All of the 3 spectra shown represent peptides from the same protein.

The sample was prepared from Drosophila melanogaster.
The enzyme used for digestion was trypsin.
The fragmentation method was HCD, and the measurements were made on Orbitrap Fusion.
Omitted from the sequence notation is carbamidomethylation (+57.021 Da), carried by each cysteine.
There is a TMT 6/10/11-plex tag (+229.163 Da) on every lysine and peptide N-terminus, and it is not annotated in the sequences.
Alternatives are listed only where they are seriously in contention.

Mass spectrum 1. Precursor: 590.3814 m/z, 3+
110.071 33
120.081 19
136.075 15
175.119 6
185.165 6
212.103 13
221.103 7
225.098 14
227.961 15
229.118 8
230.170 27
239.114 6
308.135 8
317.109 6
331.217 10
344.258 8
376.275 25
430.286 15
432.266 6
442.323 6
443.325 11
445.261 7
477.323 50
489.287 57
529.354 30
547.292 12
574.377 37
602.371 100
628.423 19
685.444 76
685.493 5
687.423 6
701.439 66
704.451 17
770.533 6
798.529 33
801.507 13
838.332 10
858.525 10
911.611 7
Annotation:
376.275,y1
477.323,y2
704.451,y4
801.507,y5
858.525,y6
331.217,b1
430.286,b2
529.354,b3
628.423,b4
685.444,b5
798.529,b6
911.611,b7
687.423,y4-NH3
770.533,a6
230.170,whole tag
Possible sequences:
  TVVVGLIGPNITK, probability 99%

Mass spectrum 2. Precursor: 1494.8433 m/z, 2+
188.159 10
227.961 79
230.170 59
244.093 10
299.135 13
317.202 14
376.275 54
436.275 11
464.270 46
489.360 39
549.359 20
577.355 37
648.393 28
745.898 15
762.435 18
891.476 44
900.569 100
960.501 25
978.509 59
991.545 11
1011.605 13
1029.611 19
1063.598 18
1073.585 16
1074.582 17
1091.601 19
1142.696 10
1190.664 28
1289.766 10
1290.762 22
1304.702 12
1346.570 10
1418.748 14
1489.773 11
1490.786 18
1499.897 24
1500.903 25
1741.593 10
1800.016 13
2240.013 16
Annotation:
376.275,y1
489.360,y2
900.569,y6
1029.611,y7
1142.696,y8
1289.766,y9
1499.897,y11
317.202,b1
464.270,b2
577.355,b3
648.393,b4
762.435,b5
891.476,b6
978.509,b7
1091.601,b8
1190.664,b9
1304.702,b10
1418.748,b11
1489.773,b12
1011.605,y7-H2O
960.501,b7-H2O
1073.585,b8-H2O
436.275,a2
549.359,a3
1063.598,a8
244.093,NE internal
299.135,PNS internal
230.170,whole tag
1074.582,b8-H2O iso1
1490.786,b12 iso1
1500.903,y11 iso1
Possible sequences:
  SFLANESIVNNAPIFIEPNSLLK, probability 99%

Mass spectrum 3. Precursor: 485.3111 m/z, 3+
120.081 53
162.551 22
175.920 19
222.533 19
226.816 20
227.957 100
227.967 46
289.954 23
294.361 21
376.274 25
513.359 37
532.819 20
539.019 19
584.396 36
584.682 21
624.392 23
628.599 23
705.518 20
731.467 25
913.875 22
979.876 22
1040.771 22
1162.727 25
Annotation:
376.274,y1
624.392,y3
513.359,b3
584.396,b4
731.467,b5
120.081,immonium F
Possible sequences:
  AVLAFVTFK, probability 99%

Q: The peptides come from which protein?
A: DNA-binding protein modulo (mod, P13469).

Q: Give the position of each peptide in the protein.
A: TVVVGLIGPNITK (259-271), AVLAFVTFK (378-386), SFLANESIVNNAPIFIEPNSLLK (469-491).

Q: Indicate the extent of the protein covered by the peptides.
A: The coverage comes to 45 of 542 residues, or 8%.